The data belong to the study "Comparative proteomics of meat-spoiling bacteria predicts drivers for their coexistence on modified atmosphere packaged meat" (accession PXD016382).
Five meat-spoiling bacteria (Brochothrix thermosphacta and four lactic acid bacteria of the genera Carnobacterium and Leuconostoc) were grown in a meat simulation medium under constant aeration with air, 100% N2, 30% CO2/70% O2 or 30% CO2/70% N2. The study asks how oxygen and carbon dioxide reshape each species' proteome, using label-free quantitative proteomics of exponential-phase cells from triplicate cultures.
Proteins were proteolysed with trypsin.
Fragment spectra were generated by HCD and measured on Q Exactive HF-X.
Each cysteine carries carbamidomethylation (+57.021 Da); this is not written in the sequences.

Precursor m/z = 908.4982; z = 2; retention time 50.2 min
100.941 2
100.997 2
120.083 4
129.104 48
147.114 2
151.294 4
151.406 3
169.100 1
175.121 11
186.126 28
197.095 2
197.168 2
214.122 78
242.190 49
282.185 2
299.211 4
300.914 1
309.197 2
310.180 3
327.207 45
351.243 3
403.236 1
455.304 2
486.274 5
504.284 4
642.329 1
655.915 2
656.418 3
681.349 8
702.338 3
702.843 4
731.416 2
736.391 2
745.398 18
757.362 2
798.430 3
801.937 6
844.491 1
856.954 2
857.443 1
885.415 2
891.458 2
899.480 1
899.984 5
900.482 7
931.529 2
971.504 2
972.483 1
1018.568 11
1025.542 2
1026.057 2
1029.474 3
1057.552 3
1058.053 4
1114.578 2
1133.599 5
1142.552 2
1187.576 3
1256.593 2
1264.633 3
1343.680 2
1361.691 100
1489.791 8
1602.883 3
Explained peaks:
ion	m/z
y1 +R	175.12
y3 +LD	403.24
y4 +T	504.28
y6 +NI	731.42
y7 +L	844.49
y8 +S	931.53
y9 +S	1018.57
y10 +D	1133.60
y11 +M	1264.63
y12 +P	1361.69
y12++	681.35
y13 +K	1489.79
y13++	745.40
y14 +L	1602.88
y14++	801.94
b2 +NV	214.12
b3 +L	327.21
b4 +K	455.30
b7 +PMD	798.43
y4-H2O	486.27
y12-H2O	1343.68
y13-H2O++	736.39
b2-NH3	197.10
b3-H2O	309.20
b3-NH3	310.18
a2	186.13
a3	299.21
parent-NH3++	899.98
int LK	242.19
parent-NH3++ isotope	900.48
Best match: NVLKPMDSSLNITLDR
Reliability: firm
PTMs: none
Chemical formula: C77H134N22O26S
Calculated monoisotopic mass: 1814.9560 Da
Matched intensity: 78%
Bond coverage: 12 of 15
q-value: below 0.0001
Observed mass: 1814.982 Da
Residues the ladder does not order: N1-V2, N11-I12, L14-D15